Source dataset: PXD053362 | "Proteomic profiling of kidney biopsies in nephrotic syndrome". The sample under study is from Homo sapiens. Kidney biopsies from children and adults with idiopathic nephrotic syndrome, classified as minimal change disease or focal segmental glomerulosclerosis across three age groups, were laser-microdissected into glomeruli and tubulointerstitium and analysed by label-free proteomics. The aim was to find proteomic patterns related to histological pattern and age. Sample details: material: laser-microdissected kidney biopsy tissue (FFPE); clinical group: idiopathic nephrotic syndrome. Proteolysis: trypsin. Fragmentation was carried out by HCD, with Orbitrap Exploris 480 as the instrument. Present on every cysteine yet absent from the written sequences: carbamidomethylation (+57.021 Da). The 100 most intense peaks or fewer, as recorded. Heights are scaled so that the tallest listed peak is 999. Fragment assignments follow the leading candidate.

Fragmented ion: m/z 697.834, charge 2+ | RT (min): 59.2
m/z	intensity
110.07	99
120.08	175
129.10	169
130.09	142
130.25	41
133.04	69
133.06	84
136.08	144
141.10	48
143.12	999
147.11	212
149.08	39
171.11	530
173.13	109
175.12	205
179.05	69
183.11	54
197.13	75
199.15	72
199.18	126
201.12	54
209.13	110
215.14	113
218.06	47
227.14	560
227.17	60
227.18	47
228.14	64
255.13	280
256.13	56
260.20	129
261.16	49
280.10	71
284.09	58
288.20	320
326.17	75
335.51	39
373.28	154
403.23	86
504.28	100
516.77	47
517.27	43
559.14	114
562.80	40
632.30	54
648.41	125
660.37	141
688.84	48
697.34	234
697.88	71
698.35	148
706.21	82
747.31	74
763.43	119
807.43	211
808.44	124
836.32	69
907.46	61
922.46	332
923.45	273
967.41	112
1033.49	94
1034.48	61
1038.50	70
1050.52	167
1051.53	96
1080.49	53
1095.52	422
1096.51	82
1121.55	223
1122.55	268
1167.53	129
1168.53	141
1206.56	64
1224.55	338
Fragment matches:
mz,ion
147.11,y1
260.20,y2
373.28,y3
648.41,y5
763.43,y6
923.45,y7
1038.50,y8
1095.52,y9
1224.55,y10
171.11,b2
129.10,y1-H2O
130.09,y1-NH3
1206.56,y10-H2O
143.12,a2
120.08,immonium F
133.04,immonium C(cam)
1096.51,y9 M+1
Candidates, best first:
1. AVEGDCDFQLLK 99%
Formula: C60H95N15O21S
Calculated monoisotopic mass: 1393.6548 Da
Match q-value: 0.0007
Protein match: Alpha-2-HS-glycoprotein (AHSG, P02765)
Termini: one end was not made by the enzyme
Order not shown by the fragments: A1-V2, F8-Q9